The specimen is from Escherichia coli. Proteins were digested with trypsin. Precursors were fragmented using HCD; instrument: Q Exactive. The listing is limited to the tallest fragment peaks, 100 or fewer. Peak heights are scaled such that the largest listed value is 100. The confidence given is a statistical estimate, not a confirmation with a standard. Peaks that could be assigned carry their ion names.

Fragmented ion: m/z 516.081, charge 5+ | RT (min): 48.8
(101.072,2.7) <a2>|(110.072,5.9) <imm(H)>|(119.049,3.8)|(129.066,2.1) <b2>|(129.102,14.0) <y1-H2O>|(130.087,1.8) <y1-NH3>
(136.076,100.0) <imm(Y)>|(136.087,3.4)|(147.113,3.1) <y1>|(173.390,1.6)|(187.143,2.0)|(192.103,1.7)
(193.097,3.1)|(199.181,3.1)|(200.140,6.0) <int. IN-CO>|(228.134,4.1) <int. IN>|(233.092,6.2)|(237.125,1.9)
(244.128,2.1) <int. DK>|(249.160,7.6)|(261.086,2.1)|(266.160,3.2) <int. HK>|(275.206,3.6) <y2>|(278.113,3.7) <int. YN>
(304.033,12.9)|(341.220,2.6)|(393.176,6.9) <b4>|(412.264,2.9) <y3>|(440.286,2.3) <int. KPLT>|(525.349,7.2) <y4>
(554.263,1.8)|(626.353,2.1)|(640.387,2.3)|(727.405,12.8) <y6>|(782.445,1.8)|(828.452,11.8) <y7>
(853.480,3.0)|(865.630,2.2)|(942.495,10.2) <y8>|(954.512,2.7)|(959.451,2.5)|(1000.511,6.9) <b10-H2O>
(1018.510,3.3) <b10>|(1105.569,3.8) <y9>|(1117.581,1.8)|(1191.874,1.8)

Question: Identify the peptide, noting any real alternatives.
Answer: {"AGYTADKPLTINLLYNTSDLHKK": 0.99}